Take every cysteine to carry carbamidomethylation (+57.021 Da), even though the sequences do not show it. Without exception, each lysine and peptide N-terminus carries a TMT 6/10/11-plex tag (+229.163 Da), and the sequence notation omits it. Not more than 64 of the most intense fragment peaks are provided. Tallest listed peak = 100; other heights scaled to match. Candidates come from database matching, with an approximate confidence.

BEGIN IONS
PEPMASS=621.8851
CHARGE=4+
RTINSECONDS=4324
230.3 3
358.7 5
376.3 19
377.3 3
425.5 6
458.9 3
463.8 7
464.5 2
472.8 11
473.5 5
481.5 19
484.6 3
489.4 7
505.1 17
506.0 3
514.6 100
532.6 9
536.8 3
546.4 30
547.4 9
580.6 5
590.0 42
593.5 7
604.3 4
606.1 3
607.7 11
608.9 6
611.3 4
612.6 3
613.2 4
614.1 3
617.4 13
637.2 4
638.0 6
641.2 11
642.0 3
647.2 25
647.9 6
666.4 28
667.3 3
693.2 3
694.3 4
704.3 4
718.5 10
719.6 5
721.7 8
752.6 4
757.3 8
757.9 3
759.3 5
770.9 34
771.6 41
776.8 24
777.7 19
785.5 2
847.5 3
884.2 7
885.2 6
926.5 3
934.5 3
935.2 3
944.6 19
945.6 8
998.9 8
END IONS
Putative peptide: KEAEKPAVPETAGIK
Estimated confidence: confident
Modifications: only the fixed ones
Precursor error: -0.9 ppm
Share of listed intensity explained: 59%
Backbone bonds with an ion: 8 of 14
Protein: DNA methyltransferase 1-associated protein 1 (DMAP1, Q9NPF5)
Species: Homo sapiens
Observed mass: 2483.511 Da
Peaks accounted for: 376.3 = y1, 377.3 = y1 M+1, 472.8 = y7^2, 481.5 = b7^3, 489.4 = y2, 514.6 = b8^3, 546.4 = y3, 547.4 = y3 M+1, 590.0 = b10^3, 617.4 = y4, 647.2 = b12^3, 666.4 = b13^3, 718.5 = y5, 719.6 = y5 M+1, 721.7 = b7^2, 770.9 = b8^2, 847.5 = y6, 884.2 = b10^2, 944.6 = y7, 945.6 = y7 M+1, 998.9 = b13^2

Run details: Sample: Homo sapiens. Protein digestion was performed with trypsin. The instrument was Orbitrap Fusion Lumos, and the fragmentation method was CID. Fragment masses are of low resolution, good to about 0.5 m/z.